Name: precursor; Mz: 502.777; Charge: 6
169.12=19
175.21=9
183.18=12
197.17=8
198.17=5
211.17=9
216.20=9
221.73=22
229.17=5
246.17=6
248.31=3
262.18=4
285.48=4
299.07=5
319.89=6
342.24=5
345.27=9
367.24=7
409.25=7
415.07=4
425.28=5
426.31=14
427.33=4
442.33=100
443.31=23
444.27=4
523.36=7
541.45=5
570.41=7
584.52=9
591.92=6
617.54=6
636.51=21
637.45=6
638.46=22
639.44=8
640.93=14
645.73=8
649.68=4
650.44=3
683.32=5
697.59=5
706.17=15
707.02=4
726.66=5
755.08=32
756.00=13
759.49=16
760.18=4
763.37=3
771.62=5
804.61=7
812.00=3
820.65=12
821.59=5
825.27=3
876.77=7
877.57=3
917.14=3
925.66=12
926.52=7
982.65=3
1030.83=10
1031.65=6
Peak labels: 175.21 y1 +R, 246.17 y2 +A, 345.27 y3 +V, 442.33 y4 +P, 221.73 y4(2+), 541.45 y5 +V, 638.46 y6 +P, 216.20 b2 +SK, 426.31 b4 +PI, 636.51 b6 +PI, 229.17 y2-NH3, 425.28 y4-NH3, 409.25 b4-NH3, 812.00 b16-H3PO4(2+), 759.49 b21(3+) or b22-H3PO4(3+), 427.33 b4 isotope, 443.31 y4 isotope, 637.45 b6 isotope, 639.44 y6 isotope
Candidates:
#1 SKPIPIMPAS[Phospho]PQKGHAVNLLDVPVPVAR	almost certain, 99%
Modified residues: phosphorylation on S10; Formula: C133H224N37O38PS; Calculated monoisotopic mass: 3010.6191 Da; Cleavages seen: 9 of 27; Protein: Dynamin-1-like protein (DNM1L, O00429); Protein's organism: Homo sapiens; Measured neutral mass: 3010.618 Da; Order not fixed by the main ion series: S1-K2, P3-I4, P5-I6, M7-V22

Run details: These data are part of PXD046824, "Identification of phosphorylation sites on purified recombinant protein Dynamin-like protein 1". Sample origin: Homo sapiens. SDS-PAGE gel bands reduced (TCEP), alkylated (iodoacetamide), in-gel trypsin digested; nanoAcquity UPLC on CSH C18, 60 min gradient; Orbitrap Fusion top-speed DDA, Orbitrap MS1 at 240,000, HCD with ion trap MS/MS. Sample details: material: purified recombinant Drp1 protein; extract: in-gel trypsin digest. The spectra were recorded on Orbitrap Fusion. Fragment masses are of low resolution, good to about 0.5 m/z.